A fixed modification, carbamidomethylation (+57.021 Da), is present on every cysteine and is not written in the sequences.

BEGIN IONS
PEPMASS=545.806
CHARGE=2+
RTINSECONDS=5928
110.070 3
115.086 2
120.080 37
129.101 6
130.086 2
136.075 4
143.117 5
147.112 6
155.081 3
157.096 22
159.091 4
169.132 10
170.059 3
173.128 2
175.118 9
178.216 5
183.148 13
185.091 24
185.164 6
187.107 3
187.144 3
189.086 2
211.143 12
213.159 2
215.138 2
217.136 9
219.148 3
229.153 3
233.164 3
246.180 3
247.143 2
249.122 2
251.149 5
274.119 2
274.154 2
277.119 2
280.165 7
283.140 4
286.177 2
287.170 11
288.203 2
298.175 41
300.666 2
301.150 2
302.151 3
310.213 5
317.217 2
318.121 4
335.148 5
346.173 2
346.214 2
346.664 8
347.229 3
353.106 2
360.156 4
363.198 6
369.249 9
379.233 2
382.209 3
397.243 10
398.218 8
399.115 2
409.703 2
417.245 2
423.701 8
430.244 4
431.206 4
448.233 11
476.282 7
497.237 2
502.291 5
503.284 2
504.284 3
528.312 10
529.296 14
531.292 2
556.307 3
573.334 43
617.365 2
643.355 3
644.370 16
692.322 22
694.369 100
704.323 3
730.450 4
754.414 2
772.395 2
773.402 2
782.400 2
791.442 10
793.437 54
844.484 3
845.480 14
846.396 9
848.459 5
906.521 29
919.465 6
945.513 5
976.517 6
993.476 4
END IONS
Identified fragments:
y1 175.12
y2 335.15
y3 448.23
y4++ 274.15
y5 694.37
y6 793.44
y7 906.52
y8++ 502.29
b2 185.09
b3 298.18
b4 397.24
y2-NH3 318.12
y3-NH3 431.21
b3-H2O 280.17
b4-H2O 379.23
a2 157.10
a4 369.25
internal-PL-CO 183.15
internal-LV-CO 185.16
internal-PL 211.14
internal-LV 213.16
internal-VF-CO 219.15
internal-VF 247.14
internal-LC 274.12
internal-PLV 310.21
internal-VFV 346.21
imm F 120.08
Proposed peptides:
- SPLVFVLCR - firm
Modifications: only the fixed ones
Formula: C50H83N13O12S
Explained intensity: 53%
Cleavages seen: 8 of 8
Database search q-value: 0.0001
Taxon: Homo sapiens
Order not shown by the fragments: none

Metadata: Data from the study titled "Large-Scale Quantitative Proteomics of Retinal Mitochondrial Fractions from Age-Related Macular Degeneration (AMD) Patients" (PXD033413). The biological material was derived from Homo sapiens. Recorded for this sample: material: retinal pigment epithelium, organelle-enriched fraction; clinical group: no AMD (Minnesota Grading System stage 1). Protease: trypsin. Analysis was carried out on Orbitrap Fusion Lumos.